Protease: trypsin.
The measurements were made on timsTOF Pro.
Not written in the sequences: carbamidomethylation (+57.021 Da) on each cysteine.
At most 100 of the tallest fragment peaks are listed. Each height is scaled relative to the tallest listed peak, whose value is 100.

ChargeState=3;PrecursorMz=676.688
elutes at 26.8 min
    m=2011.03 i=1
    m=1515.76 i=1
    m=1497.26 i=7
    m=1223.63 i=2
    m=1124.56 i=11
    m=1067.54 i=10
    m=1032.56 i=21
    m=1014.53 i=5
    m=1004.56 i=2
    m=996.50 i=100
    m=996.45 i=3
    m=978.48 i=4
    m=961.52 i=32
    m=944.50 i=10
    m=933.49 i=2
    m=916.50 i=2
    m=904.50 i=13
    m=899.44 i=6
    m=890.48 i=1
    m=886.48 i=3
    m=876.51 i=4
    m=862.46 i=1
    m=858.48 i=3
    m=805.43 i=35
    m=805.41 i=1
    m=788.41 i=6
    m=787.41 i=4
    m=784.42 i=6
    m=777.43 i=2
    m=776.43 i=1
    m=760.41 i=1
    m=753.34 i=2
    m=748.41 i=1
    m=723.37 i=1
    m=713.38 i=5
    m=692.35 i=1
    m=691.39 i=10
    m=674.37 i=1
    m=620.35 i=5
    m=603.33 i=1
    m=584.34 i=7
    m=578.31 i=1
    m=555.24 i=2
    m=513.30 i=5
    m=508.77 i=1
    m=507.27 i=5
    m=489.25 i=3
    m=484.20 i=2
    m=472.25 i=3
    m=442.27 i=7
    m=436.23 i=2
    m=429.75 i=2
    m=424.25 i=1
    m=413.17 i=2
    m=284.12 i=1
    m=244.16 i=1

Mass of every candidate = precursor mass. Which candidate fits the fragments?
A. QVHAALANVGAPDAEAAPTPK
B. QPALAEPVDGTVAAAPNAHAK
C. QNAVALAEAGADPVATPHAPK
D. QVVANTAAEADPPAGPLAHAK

Select A (QVHAALANVGAPDAEAAPTPK).

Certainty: 99%
Ion assignments: y_4 442.27; y_5 513.30; y_6 584.34; y_7 713.38; y_8 784.42; y_9 899.44; y_10 996.50; y_11 1067.54; y_12 1124.56; y_13 1223.63; b_4 436.23; b_5 507.27; b_6 620.35; b_7 691.39; b_8 805.43; b_9 904.50; b_10 961.52; b_11 1032.56; b_16 1515.76; y_4-H2O 424.25; y_10-H2O 978.48; b_6-NH3 603.33; b_7-NH3 674.37; b_8-NH3 788.41; b_9-H2O 886.48; b_10-NH3 944.50; a_9 876.51; p^2+ 1014.53; int. APD 284.12; int. PDAE 413.17; int. PDAEA 484.20; int. PDAEAA 555.24